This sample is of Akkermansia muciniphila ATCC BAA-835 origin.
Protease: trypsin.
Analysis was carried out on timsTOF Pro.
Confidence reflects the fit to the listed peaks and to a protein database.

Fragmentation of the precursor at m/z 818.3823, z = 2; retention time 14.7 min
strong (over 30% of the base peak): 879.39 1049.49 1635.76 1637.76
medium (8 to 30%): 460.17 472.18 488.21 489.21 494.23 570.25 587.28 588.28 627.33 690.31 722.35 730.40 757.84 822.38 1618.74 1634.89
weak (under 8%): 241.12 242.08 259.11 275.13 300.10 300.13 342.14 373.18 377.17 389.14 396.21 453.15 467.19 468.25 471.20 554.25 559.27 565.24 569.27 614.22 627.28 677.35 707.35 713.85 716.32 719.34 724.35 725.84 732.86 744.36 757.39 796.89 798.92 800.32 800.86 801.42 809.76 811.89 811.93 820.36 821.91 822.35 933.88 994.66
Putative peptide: STNGQVGIGDNVSMEK [90%]
Mods: none
Chemical formula: C65H110N20O27S
Theoretical neutral mass: 1634.7570 Da
Share of listed intensity explained: 44%
From protein: Outer membrane autotransporter barrel domain protein (Amuc_0687, B2UPY9)
Neutral mass: 1634.750 Da
Cleavage: one end was not made by the enzyme
Order not shown by the fragments: S1-T2, N3-Q5, G7-I8, D10-V12, S13-K16
Peak identities: 275.13 is a3 | 300.13 is NGQ internal | 342.14 is b4-H2O | 488.21 is b5 | 494.23 is y4 | 569.27 is b6-H2O | 570.25 is b6-NH3 | 587.28 is b6 | 627.28 is b7-NH3 | 690.31 is y6-NH3 | 724.35 is y14^2+ | 757.39 is b8 | 822.38 is y7 | 879.39 is y8 | 1049.49 is y10 | 1635.76 is precursor